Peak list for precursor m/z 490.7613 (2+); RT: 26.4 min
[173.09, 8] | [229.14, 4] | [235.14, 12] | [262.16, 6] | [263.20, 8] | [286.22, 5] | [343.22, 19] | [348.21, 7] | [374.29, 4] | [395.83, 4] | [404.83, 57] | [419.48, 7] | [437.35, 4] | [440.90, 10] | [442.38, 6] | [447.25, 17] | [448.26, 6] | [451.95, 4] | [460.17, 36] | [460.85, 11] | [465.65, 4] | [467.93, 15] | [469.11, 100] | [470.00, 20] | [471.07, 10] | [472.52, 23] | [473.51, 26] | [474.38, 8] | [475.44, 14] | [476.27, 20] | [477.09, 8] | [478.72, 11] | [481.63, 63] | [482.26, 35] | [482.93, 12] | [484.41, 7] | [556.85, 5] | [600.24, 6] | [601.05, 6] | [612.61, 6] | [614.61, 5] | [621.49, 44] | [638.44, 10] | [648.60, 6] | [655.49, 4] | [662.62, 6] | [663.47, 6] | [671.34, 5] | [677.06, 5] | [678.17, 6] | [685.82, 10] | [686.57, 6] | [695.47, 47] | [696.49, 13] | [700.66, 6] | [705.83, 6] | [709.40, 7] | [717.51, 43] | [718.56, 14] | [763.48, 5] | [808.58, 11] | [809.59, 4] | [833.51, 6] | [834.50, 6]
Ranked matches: {"(carb)-EIGYTRAK": "80%", "something unlisted": "20%"}
Peak assignments:
* 173.09 = b1
* 286.22 = b2
* 343.22 = b3
* 374.29 = y3
* 404.83 = y7^2
* 475.44 = y4
* 481.63 = p-H2O^2
* 638.44 = y5
* 695.47 = y6
* 696.49 = y6 M+1
* 763.48 = b6
* 808.58 = y7
* 809.59 = y7 M+1
* 834.50 = b7

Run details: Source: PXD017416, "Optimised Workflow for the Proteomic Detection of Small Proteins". In terms of species, the sample is from Bacillus subtilis subsp. subtilis str. 168. Sample conditions: strain: 168 trp+; material: cells; extract: Lys-C digest; method: LTQ Orbitrap Elite, CID. Fragmentation | CID. Low-resolution MS/MS; allow 0.5 m/z on fragment masses.